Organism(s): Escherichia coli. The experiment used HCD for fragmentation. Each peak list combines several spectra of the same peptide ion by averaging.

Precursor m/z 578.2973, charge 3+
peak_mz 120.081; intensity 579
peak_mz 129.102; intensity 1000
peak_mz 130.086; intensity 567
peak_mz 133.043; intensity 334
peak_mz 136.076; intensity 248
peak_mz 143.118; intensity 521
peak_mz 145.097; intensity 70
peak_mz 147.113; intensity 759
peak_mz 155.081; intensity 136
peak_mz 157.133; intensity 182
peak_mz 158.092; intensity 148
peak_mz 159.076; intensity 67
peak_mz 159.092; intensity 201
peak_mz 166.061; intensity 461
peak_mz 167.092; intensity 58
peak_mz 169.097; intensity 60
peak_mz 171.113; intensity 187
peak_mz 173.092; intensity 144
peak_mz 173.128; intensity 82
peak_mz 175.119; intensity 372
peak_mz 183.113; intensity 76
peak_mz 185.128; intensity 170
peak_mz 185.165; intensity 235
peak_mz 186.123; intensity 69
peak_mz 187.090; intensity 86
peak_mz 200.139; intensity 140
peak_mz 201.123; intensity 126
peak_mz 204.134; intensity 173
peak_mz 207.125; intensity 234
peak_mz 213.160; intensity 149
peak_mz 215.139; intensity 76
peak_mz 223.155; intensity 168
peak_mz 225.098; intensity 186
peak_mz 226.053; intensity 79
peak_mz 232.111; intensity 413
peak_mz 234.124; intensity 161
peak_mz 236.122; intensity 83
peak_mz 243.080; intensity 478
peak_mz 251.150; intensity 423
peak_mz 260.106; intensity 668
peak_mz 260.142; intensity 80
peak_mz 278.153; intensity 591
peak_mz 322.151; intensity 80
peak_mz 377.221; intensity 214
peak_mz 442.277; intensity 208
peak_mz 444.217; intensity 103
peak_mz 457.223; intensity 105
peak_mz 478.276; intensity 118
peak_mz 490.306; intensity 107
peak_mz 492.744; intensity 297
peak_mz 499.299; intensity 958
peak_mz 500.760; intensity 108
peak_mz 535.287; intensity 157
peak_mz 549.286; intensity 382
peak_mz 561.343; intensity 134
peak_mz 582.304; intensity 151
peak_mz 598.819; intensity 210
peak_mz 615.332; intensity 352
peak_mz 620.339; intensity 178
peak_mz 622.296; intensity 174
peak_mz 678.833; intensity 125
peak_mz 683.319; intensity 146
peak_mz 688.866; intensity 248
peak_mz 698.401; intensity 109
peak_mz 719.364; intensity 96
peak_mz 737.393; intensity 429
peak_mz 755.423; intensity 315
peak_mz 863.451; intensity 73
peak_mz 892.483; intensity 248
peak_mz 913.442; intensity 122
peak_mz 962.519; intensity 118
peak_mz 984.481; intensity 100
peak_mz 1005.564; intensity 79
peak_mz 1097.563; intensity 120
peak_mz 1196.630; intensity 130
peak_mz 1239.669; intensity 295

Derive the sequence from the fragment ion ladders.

Precursor m/z 578.2973, charge 3+, neutral mass 1731.870 Da.

y ions, from the C-terminus, starting at water plus a proton (19.018):
y1 147.113: +128.095 = K
y2 278.153: +131.040 = M
y3 377.221: +99.068 = V
y4 490.306: +113.085 = L/I
y5 561.343: +71.037 = A
y6 698.401: +137.058 = H
y7 755.423: +57.022 = G
y8 892.483: +137.060 = H
y9 1005.564: +113.081 = L/I
y11 1239.669: +234.105 = a gap, perhaps A + Y, or F + S, or H + P
MH+ minus the last y ion: 493.21 = an unassigned stretch

Putting the steps together: <gap 493.21><gap 234.105>LHGHALVMK. This is not a full sequence. Read L as L or I.

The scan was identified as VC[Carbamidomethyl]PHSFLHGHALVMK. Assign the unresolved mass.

493.21 = VC[Carbamidomethyl]PH (calculated 493.211)
234.105 = SF (calculated 234.100)
Its calculated mass is 1731.870 Da, and the precursor gives 1731.870.

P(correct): 0.99
Peak annotations: Imm-F (120.081); y1-H2O (129.102); y1-NH3 (130.086); Imm-C(cam) (133.043); y1 (147.113); a2 (232.111); b2 (260.106); y2-H2O (260.142); y2 (278.153); internal PHS (322.151); y3 (377.221); y4 (490.306); y5 (561.343); internal PHSFL (582.304); y11++ (620.339); b11++ (622.296); b12++ (678.833); y12++ (688.866); y6 (698.401); b13-H2O++ (719.364); y13++ (737.393); y7 (755.423); y8 (892.483); y9 (1005.564); y11 (1239.669)